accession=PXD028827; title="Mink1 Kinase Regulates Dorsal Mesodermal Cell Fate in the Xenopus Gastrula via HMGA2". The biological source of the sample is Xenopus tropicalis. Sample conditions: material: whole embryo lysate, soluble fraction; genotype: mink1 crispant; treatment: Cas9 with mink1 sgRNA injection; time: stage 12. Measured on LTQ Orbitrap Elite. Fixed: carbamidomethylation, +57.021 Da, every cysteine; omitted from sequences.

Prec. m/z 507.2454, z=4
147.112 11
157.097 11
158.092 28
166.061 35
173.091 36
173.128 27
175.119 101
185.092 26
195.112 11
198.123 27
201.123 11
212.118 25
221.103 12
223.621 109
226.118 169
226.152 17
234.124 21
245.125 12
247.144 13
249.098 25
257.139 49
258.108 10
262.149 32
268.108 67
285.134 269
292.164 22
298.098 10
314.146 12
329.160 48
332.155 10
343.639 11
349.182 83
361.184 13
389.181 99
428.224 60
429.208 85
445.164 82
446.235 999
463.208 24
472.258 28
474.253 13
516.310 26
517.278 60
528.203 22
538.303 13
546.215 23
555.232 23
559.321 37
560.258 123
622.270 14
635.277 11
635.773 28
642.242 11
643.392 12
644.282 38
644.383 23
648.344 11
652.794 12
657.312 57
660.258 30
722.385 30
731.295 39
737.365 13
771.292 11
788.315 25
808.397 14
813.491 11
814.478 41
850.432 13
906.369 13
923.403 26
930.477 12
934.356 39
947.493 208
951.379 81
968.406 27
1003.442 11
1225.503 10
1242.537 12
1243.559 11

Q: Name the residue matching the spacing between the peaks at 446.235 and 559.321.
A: The observed gap, 113.086, agrees with the residue mass of leucine or isoleucine (L/I), 113.084.

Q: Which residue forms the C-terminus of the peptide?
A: Arginine, symbol R.

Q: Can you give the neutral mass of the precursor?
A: The m/z less the proton mass (1.00728), all multiplied by 4, is 2024.952 Da.

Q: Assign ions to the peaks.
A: 446.24 (y4) | 285.13 (b2) | 947.49 (y8) | 226.12 (internal PQ) | 223.62 (y4 2+) | 175.12 (y1) | 389.18 (internal PQY) | 429.21 (y4-NH3) | 349.18 (y3) | 445.16 (b3) | 951.38 (b8) | 517.28 (internal YKPQ) | 428.22 (y4-H2O) | 257.14 (a2) | 934.36 (b8-NH3) | 731.30 (b6) | 644.28 (b11-NH3 2+) | 559.32 (y5) | 262.15 (y2) | 722.39 (y6) | 660.26 (b5) | 158.09 (y1-NH3) | 198.12 (internal PQ-CO) | 185.09 (internal PS) | 788.32 (b7) | 546.22 (b4) | 292.16 (internal YK) | 528.20 (b4-H2O) | 226.15 (internal KP) | 538.30 (y9 2+) | 474.25 (y8 2+) | 850.43 (y7) | 652.79 (b11 2+) | 930.48 (y8-NH3) | 245.13 (y2-NH3) | 157.10 (internal PS-CO) | 642.24 (b5-H2O) | 771.29 (b7-NH3) | 648.34 (y11 2+) | 332.16 (y3-NH3) | 298.10 (internal HC)

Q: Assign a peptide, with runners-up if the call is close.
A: FHCTNAGYKPQYIPSSR
Chance of being right: 0.99

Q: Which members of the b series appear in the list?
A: b2, b3, b4, b5, b6, b7, b8 and b11.

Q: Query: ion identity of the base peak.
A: The signal at m/z 446.235 corresponds to y4, namely the last 4 residues (PSSR), charge 1+.

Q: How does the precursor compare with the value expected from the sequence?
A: The calculated value is m/z 507.2454, and the resulting error is -0.1 ppm.